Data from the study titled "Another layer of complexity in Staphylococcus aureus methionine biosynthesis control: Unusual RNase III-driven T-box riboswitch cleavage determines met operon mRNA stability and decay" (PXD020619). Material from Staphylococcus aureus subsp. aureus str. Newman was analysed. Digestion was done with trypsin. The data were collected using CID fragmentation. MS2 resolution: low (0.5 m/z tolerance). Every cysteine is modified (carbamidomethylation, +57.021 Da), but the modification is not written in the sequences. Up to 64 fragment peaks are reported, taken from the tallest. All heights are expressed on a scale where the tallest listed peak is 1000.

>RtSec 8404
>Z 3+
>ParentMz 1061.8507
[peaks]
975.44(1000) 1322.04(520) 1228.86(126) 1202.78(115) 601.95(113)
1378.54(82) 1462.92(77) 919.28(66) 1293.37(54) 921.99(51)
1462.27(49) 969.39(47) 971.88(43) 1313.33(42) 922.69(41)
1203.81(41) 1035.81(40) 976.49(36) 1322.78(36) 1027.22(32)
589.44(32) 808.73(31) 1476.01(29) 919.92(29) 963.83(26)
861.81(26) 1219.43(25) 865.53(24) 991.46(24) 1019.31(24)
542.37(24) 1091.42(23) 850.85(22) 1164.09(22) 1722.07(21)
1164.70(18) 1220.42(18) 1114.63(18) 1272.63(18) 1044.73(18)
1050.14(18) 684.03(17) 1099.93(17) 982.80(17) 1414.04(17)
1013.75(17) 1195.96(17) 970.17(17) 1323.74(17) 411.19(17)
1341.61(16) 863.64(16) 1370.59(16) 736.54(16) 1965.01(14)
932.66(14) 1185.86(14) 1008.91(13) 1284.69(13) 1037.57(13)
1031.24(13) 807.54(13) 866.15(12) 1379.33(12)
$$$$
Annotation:
y10: 1202.78
y10++: 601.95
y14++: 808.73
y15++: 865.53
y16++: 921.99
y17++: 971.88
y18++: 1035.81
y20++: 1164.09
y21++: 1228.86
y22++: 1293.37
y23++: 1322.04
y24++: 1378.54
y24+++: 919.28
y26++: 1462.27
y26+++: 975.44
b5: 542.37
b18++: 991.46
b26++: 1476.01
y10 isotope: 1203.81
Ranked matches:
#1 EMPALGEEEQQVINGEQVPELMTHLFSK: 0.99
Elemental formula: C138H219N35O47S2; Theoretical neutral mass: 3182.5264 Da; Precursor mass error: +1.2 ppm; Share of listed intensity explained: 71%; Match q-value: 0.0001; Taxon: Staphylococcus aureus; Neutral mass: 3182.530 Da; Stretches of unproven order: E1-M2, P3-A4, E9-Q10, G15-V18, P19-F26, S27-K28